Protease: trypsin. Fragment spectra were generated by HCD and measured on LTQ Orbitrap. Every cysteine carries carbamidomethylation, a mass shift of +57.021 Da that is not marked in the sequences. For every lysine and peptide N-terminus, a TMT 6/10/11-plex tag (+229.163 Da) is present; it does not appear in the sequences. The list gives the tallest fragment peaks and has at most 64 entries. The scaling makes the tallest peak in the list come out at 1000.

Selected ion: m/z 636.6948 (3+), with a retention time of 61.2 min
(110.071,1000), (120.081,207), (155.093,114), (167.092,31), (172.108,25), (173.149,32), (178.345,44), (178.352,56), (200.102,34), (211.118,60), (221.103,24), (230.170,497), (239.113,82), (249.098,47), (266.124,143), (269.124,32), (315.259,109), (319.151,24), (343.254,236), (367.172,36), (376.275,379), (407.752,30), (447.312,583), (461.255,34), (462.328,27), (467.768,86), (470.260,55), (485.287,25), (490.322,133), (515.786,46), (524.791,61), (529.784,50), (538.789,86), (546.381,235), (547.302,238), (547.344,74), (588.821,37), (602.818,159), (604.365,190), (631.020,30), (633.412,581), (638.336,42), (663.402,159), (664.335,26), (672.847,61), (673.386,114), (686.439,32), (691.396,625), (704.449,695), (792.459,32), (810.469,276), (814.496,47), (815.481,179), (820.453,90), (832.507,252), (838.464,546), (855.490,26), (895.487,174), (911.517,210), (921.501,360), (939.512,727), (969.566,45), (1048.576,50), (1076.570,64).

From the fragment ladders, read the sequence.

The precursor, m/z 636.6948 with charge state 3+, has neutral mass 1907.063 Da.

y series | from C-terminus | start H2O + H+ (19.018):
y1 376.275: +357.257 = K(+229.16)
y2 447.312: +71.037 = A
y3 546.381: +99.069 = V
y4 633.412: +87.031 = S
y5 704.449: +71.037 = A
y6 832.507: +128.058 = Q
y7 969.566: +137.059 = H
Remaining mass between the last y ion and MH+: 938.50 = a gap, left open

The b ladder begins at 1.007 (a proton) and is read from the N-terminus:
b1 343.254: +342.247 = L/I with the terminal +229.16
b2 490.322: +147.068 = F
b3 547.344: +57.022 = G
b4 604.365: +57.021 = G
b5 691.396: +87.031 = S
b6 838.464: +147.068 = F
b7 939.512: +101.048 = T
b8 1076.570: +137.058 = H

The peptide comes out as LFGGSFTHQASVAK, calculated mass 1907.067 Da. Telling L from I takes more than these masses.

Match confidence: 99%
Interpreted peaks:
H immonium	110.071
F immonium	120.081
int. QA-28	172.108
int. QA	200.102
int. TH-28	211.118
int. TH-18	221.103
whole tag	230.170
int. TH	239.113
int. HQ	266.124
a1	315.259
b1	343.254
int. THQ	367.172
y1	376.275
y6-18^2	407.752
y2	447.312
a2	462.328
y7^2	485.287
b2	490.322
b8-18^2	529.784
b8^2	538.789
y3	546.381
b3	547.344
b9^2	602.818
b4	604.365
precursor-17^3	631.020
y4	633.412
b10^2	638.336
a5	663.402
b11-18^2	672.847
b5-18	673.386
y5-18	686.439
b5	691.396
y5	704.449
a6	810.469
y6-18	814.496
y6-17	815.481
b6-18	820.453
y6	832.507
b6	838.464
a7	911.517
b7-18	921.501
b7	939.512
y7	969.566
a8	1048.576
b8	1076.570